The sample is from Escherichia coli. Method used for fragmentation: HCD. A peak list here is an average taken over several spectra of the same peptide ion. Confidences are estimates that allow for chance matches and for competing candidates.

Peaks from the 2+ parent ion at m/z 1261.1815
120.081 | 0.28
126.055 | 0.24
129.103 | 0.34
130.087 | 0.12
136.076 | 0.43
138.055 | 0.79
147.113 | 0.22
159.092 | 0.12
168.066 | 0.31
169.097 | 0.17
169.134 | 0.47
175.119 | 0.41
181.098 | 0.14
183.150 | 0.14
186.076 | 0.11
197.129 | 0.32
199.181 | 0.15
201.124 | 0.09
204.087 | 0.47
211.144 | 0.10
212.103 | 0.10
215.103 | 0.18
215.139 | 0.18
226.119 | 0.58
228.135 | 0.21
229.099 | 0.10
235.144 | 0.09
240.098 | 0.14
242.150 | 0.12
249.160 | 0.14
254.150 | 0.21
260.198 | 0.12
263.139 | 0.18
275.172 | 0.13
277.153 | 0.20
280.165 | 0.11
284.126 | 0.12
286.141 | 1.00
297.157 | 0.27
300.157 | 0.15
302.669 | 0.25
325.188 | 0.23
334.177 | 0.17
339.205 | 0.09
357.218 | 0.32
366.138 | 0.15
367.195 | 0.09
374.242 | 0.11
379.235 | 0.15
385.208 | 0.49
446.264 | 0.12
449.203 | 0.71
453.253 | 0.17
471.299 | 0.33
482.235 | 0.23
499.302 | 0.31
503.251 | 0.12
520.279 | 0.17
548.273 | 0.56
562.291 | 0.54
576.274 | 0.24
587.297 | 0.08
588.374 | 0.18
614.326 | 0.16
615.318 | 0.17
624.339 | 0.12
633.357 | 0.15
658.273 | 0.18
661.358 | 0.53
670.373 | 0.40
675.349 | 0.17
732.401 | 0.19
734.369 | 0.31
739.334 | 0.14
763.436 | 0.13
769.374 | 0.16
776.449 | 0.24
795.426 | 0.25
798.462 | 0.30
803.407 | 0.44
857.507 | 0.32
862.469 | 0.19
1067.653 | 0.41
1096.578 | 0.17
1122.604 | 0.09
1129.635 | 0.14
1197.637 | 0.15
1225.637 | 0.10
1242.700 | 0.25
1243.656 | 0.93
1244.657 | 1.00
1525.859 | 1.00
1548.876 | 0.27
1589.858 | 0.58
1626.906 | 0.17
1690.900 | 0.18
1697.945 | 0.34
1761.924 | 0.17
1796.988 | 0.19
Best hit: VDAVYIVATPGEIAFIKPM(ox)IAMR
How sure: 55%
Could also be: VDAVYIVATPGEIAFIKPMIAM(ox)R (45%)
The fragments leave the site open.
Species: Escherichia coli
Explained peaks, taking the likeliest candidate:
286.141: b3+
1525.859: y14-CH4SO+
449.203: int(DAVY)
1589.858: y14+
548.273: b5+
661.358: b6+
385.208: b4+
136.076: Imm-Y
175.119: y1+
670.373: y6-CH4SO+
1697.945: y16-CH4SO+
357.218: a4+
734.369: y6+
798.462: y7-CH4SO+
120.081: Imm-F
795.426: y14++
862.469: y7+
1690.900: y15+
215.103: b2+
520.279: a5+
1626.906: y15-CH4SO+
615.318: int(PGEIAF)
334.177: int(AVY)
633.357: a6+
300.157: int(GEI)
763.436: y14-CH4SO++
284.126: int(PGE)
367.195: b4-H2O+